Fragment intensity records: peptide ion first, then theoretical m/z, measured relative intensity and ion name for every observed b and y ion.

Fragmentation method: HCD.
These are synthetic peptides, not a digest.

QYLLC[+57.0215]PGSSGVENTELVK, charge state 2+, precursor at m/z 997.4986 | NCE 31
147.11;8.1 y1+
246.18;4.8 y2+
292.13;34.4 b2+
359.27;3.6 y3+
405.21;62.4 b3+
488.31;4.1 y4+
518.30;11.7 b4+
589.36;4.7 y5+
658.84;14.3 y13++
678.33;3.6 b5+
703.40;10.8 y6+
738.85;10.8 y14++
832.44;8.4 y7+
988.53;23.0 y9+
1075.56;8.4 y10+
1162.59;8.3 y11+
1219.62;10.2 y12+
1316.67;100.0 y13+
1476.70;26.1 y14+
1589.78;11.9 y15+
1702.87;3.4 y16+

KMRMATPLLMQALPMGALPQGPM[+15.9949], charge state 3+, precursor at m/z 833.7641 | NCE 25
166.05;7.1 y1+
263.11;70.2 y2+
320.13;57.9 y3+
448.19;2.8 y4+
465.26;6.5 b8++
521.80;16.2 b9++
545.24;100.0 y5+
587.32;11.8 b10++
651.35;21.1 b11++
658.32;6.8 y6+
686.87;60.4 b12++
743.41;91.0 b13++
857.46;4.7 b15++
885.97;5.6 b16++
921.48;32.0 b17++
978.03;92.6 b18++
1014.47;70.4 y10+
1026.55;4.4 b19++
1042.59;8.6 b9+
1090.58;48.0 b20++
1119.09;41.4 b21++
1173.63;3.4 b10+
1198.60;4.4 y12+
1485.81;12.9 b13+

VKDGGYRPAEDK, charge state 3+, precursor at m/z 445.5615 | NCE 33
147.11;34.8 y1+
228.17;4.3 b2+
262.14;39.8 y2+
468.23;5.8 y8++
496.74;33.8 y9++
554.26;100.0 y10++
559.27;12.5 y5+
618.30;14.7 y11++
935.46;7.9 y8+
992.48;16.0 y9+
1107.51;17.6 y10+